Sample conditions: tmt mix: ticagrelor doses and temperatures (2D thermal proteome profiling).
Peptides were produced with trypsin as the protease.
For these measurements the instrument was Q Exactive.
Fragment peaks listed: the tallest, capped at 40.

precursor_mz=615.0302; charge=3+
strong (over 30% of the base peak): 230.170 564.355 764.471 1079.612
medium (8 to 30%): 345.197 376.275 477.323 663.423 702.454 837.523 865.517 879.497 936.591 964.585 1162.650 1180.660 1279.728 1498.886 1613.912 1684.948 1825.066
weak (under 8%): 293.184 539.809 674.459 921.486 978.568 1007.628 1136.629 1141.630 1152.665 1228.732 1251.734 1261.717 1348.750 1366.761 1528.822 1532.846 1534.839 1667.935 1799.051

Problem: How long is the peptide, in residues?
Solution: Residues: 10.

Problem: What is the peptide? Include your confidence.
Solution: [+229.1629]-DK[+229.1629]YVDTVSTK[+229.1629]
P(correct): 99%

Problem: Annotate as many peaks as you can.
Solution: {"230.170": "cleaved tag", "345.197": "b1", "376.275": "y1", "477.323": "y2", "564.355": "y3", "663.423": "y4", "674.459": "a2", "702.454": "b2", "764.471": "y5", "837.523": "a3", "865.517": "b3", "879.497": "y6", "936.591": "a4", "964.585": "b4", "978.568": "y7", "1079.612": "b5", "1141.630": "y8", "1152.665": "a6", "1162.650": "b6-18", "1180.660": "b6", "1251.734": "a7", "1261.717": "b7-18", "1279.728": "b7", "1348.750": "b8-18", "1366.761": "b8", "1498.886": "y9"}